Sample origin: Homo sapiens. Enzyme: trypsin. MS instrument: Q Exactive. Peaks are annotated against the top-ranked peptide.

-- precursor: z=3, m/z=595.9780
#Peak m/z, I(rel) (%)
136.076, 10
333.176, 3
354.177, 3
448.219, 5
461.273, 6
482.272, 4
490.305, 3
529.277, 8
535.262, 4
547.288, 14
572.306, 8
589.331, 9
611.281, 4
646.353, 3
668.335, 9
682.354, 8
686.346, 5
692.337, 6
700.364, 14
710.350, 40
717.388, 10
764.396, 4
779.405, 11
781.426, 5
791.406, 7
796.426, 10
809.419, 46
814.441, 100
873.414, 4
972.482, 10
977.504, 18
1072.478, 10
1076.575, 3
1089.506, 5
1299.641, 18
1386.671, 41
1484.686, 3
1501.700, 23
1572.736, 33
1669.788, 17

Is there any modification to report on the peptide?
Yes, the peptide carries deamidation on N1.

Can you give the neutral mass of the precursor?
Result 1784.912 Da; calc: (m/z − 1.00728) × 3.

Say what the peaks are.
imm. Y	136.08
y3	333.18
int(PQQ)	354.18
b4	448.22
y4	461.27
int(PQQK)	482.27
int(KVYV)	490.31
b5-18	529.28
b5	547.29
y5-17	572.31
y5	589.33
int(PQQKGE)	668.34
a6	682.35
b6-18	692.34
y6-17	700.36
b6	710.35
y6	717.39
a7	781.43
b7-18	791.41
y7-18	796.43
b7	809.42
y7	814.44
b8	972.48
y8	977.50
y9	1076.58

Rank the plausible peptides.
N(deam)GFKVYVYPQQKGEK [firm, 98%]